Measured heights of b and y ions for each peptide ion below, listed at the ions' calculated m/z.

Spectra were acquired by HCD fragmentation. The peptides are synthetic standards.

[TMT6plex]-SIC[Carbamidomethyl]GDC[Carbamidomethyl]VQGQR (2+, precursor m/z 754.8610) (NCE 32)
175.119	33	y_1
303.178	3	y_2
317.202	41	b_1
360.199	12	y_3
430.286	30	b_2
488.258	8	y_4
540.221	1	y_9^2
587.326	6	y_5
590.317	17	b_3
647.338	5	b_4
747.357	100	y_6
762.365	89	b_5
862.384	6	y_7
919.405	24	y_8
922.396	28	b_6
1021.464	31	b_7
1079.436	42	y_9
1149.523	30	b_8
1192.520	26	y_10
1206.544	9	b_9
1334.603	17	b_10

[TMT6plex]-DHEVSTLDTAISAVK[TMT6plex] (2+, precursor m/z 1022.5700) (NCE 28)
345.197	61	b_1
376.276	100	y_1
475.344	36	y_2
482.256	32	b_2
546.381	24	y_3
611.299	61	b_3
633.413	51	y_4
710.367	63	b_4
746.497	21	y_5
797.399	21	b_5
817.534	18	y_6
850.475	24	y_14^2
898.447	15	b_6
918.582	69	y_7
1011.531	20	b_7
1033.609	40	y_8
1126.558	74	b_8
1146.693	14	y_9
1247.741	14	y_10
1298.643	13	b_10
1334.773	44	y_11
1411.727	24	b_11
1433.841	31	y_12
1668.864	21	b_14

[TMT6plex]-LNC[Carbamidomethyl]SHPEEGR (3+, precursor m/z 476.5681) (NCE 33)
175.119	5	y_1
232.140	14	y_2
294.143	28	y_5^2
343.254	4	b_1
361.183	14	y_3
362.672	5	y_6^2
421.213	10	b_5^2
457.297	12	b_2
490.226	11	y_4
534.261	3	b_7^2
543.225	4	y_9^2
587.278	100	y_5
598.782	3	b_8^2
617.328	17	b_3
627.293	1	b_9^2
704.360	39	b_4
724.337	6	y_6
811.369	2	y_7
841.419	9	b_5

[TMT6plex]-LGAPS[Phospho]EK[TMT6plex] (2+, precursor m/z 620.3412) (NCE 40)
343.254	54	b_1
376.276	69	y_1
400.276	62	b_2
471.313	100	b_3
505.318	25	y_2

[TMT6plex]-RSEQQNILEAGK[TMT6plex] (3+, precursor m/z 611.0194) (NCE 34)
193.639	2	b_1^2
217.152	1	y_2^2
237.155	2	b_2^2
301.677	11	b_3^2
365.706	8	b_4^2
376.276	12	y_1
386.271	3	b_1
429.735	28	b_5^2
433.297	38	y_2
486.757	100	b_6^2
504.334	51	y_3
543.299	20	b_7^2
599.841	8	b_8^2
602.346	9	b_3
615.356	10	y_9^2
633.377	47	y_4
664.362	6	b_9^2
699.881	1	b_10^2
730.405	8	b_4
746.461	32	y_5
858.463	8	b_5
972.506	30	b_6
1085.590	5	b_7
1198.674	1	b_8
1327.717	2	b_9

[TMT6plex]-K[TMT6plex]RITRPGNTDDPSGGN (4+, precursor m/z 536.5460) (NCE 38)
133.061	23	y_1
190.082	5	y_2
247.104	2	y_3
372.268	1	b_2^2
533.323	18	b_10^3
571.665	100	b_11^3
604.016	6	b_12^3
633.027	7	b_13^3
652.034	7	b_14^3
671.041	8	b_15^3
799.481	1	b_10^2
856.994	2	b_11^2

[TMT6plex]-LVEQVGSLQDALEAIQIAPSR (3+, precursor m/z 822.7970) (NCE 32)
175.119	13	y_1
262.151	4	y_2
343.254	7	b_1
359.204	100	y_3
430.241	82	y_4
442.323	9	b_2
543.325	33	y_5
571.365	13	b_3
671.383	47	y_6
699.424	44	b_4
784.468	33	y_7
798.492	49	b_5
806.439	13	y_15^2
855.505	62	y_8
942.546	36	b_7
984.547	36	y_9
1055.630	24	b_8
1097.631	16	y_10
1168.668	7	y_11
1183.688	9	b_9
1283.695	9	y_12
1298.715	4	b_10
1369.752	11	b_11

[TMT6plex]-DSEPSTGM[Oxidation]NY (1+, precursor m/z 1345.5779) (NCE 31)
296.124	2	y_2
345.197	22	b_1
432.229	15	b_2
561.272	100	b_3
601.229	2	y_5
658.325	12	b_4
745.357	25	b_5
785.313	26	y_7
846.404	24	b_6
903.426	26	b_7
1050.461	7	b_8
1164.504	9	b_9

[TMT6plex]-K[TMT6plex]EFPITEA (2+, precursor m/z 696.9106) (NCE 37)
219.098	4	y_2
320.145	11	y_3
480.800	99	b_4^2
530.282	9	y_5
537.342	100	b_5^2
587.428	10	b_1
587.865	48	b_6^2
652.387	31	b_7^2
716.471	20	b_2
863.539	21	b_3
960.592	4	b_4
1073.676	7	b_5
1174.724	1	b_6

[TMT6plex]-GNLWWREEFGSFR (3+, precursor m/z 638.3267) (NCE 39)
175.119	93	y_1
287.192	10	b_1
307.158	2	y_5^2
322.187	11	y_2
401.235	60	b_2
409.219	6	y_3
466.241	24	y_4
514.319	100	b_3
521.793	18	b_6^2
586.314	8	b_7^2
607.291	7	y_9^2
613.309	45	y_5
650.835	26	b_8^2
700.398	54	b_4
742.352	23	y_6
752.880	17	b_10^2
756.873	3	y_11^2
796.396	19	b_11^2
813.894	2	y_12^2
869.931	11	b_12^2
871.394	44	y_7
886.477	8	b_5

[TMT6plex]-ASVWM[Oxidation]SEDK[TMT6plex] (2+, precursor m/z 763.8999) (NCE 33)
301.207	37	b_1
376.276	100	y_1
388.239	49	b_2
487.308	56	b_3
491.303	21	y_2
620.345	14	y_3
673.387	26	b_4
707.377	30	y_4
820.422	7	b_5
854.413	7	y_5
1036.497	2	b_7
1040.492	9	y_6
1151.524	12	b_8
1226.592	5	y_8

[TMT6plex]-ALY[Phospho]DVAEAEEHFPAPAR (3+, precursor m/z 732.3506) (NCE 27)
175.119	13	y_1
301.207	4	b_1
343.209	14	y_3
398.217	28	y_7^2
414.246	4	y_4
462.738	16	y_8^2
511.299	100	y_5
527.259	5	y_9^2
562.778	24	y_10^2
627.299	16	y_11^2
658.367	42	y_6
662.818	6	y_12^2
712.352	20	y_13^2
769.342	75	b_11^2
772.348	19	b_4
795.426	16	y_7
842.877	76	b_12^2
871.416	15	b_5
891.403	5	b_13^2
924.469	7	y_8
926.921	13	b_14^2
942.453	13	b_6
1010.966	8	b_16^2
1071.496	15	b_7
1124.548	6	y_10
1142.533	7	b_8
1271.576	9	b_9
1400.618	14	b_10

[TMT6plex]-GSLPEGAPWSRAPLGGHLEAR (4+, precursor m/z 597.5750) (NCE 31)
175.119	4	y_1
246.156	10	y_2
313.174	7	y_5^2
341.685	2	y_6^2
370.196	3	y_7^2
374.224	7	b_2
375.199	5	y_3
487.308	54	b_3
516.279	63	y_14^3
539.958	5	y_15^3
558.966	4	y_16^3
588.833	3	y_11^2
625.342	4	y_5
632.349	9	y_12^2
634.006	4	b_17^3
634.331	12	y_18^3
671.700	1	b_18^3
672.025	2	y_19^3
682.363	3	y_6
713.403	9	b_5
714.715	4	b_19^3
719.886	6	b_12^2
725.389	17	y_13^2
738.394	2	b_20^3
739.385	8	y_7
770.425	32	b_6
773.916	100	y_14^2
809.434	7	y_15^2
824.954	3	b_14^2
837.945	22	y_16^2
841.462	28	b_7
852.469	2	y_8
853.465	4	b_15^2
881.976	12	b_16^2
902.466	10	y_17^2
949.521	2	y_9
950.505	1	b_17^2
950.992	5	y_18^2
1020.559	2	y_10